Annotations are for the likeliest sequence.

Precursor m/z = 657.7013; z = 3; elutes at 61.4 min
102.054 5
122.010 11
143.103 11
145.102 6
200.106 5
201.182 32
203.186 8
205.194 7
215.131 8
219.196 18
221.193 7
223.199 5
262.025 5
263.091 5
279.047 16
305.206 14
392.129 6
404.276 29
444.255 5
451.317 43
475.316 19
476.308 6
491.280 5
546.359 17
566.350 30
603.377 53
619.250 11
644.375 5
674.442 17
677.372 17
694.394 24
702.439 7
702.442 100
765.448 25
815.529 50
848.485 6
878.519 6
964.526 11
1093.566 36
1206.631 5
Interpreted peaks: 702.442 b5 | 603.377 b4 | 815.529 b6 | 451.317 y1 | 1093.566 b8 | 566.350 y2 | 404.276 b1 | 765.448 y4 | 694.394 y3 | 475.316 b2 | 546.359 b3 | 677.372 y3-NH3 | 279.047 C(mmts)E internal | 964.526 b7 | 878.519 y5 | 392.129 LC(mmts)E internal | 1206.631 b9 | 102.054 E immonium
Ranking:
  (itraq8)-VAAGVLC(mmts)ELAQDK(itraq8): 0.99
Modifications: an iTRAQ 8-plex tag on the N-terminus, methylthio (MMTS) blocking on C7 and an iTRAQ 8-plex tag on K13; Elemental formula: C71[13C]14H147N21[15N]2O25S2; Monoisotopic mass: 1970.0790 Da; Error: +1.5 ppm; Matched intensity: 71%; Backbone bonds with an ion: 12 of 12; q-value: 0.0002; Observed mass: 1970.082 Da

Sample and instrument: The sample derives from Homo sapiens. Sample details: strain: Calu-3; material: cells. Protein digestion was performed with trypsin. Analysis was carried out on TripleTOF 5600.